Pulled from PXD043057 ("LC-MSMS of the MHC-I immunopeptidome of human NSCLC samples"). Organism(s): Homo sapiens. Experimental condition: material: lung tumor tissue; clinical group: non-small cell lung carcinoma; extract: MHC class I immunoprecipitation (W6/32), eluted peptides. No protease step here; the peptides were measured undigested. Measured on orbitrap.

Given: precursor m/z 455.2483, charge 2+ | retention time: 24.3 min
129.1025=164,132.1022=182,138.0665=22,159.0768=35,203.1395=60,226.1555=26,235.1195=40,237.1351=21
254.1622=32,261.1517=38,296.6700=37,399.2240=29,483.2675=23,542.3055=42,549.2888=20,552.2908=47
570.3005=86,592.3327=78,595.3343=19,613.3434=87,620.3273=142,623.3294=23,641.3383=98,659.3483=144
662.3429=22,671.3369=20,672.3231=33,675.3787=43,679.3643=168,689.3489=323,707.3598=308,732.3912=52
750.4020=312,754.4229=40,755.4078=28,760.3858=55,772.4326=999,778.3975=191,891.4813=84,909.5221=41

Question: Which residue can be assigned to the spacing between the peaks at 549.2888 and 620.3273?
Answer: Observed difference: 71.0385. Matching residue: alanine (A). Residue mass: 71.0371.

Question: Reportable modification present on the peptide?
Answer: No, none.

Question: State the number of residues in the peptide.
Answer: 9 amino acid residues.

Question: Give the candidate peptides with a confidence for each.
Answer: HPRTGASAL (confidence 99%)

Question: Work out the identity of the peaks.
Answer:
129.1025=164 n/a,132.1022=182 y1,138.0665=22 n/a,159.0768=35 internal TG,203.1395=60 y2,226.1555=26 n/a,235.1195=40 b2,237.1351=21 n/a
254.1622=32 internal PR,261.1517=38 n/a,296.6700=37 n/a,399.2240=29 n/a,483.2675=23 internal PRTGA,542.3055=42 n/a,549.2888=20 b5,552.2908=47 n/a
570.3005=86 internal PRTGAS,592.3327=78 a6,595.3343=19 n/a,613.3434=87 n/a,620.3273=142 b6,623.3294=23 n/a,641.3383=98 n/a,659.3483=144 n/a
662.3429=22 n/a,671.3369=20 n/a,672.3231=33 n/a,675.3787=43 y7,679.3643=168 a7,689.3489=323 b7-H2O,707.3598=308 b7,732.3912=52 n/a
750.4020=312 a8,754.4229=40 y8-H2O,755.4078=28 y8-NH3,760.3858=55 b8-H2O,772.4326=999 y8,778.3975=191 b8,891.4813=84 n/a,909.5221=41 n/a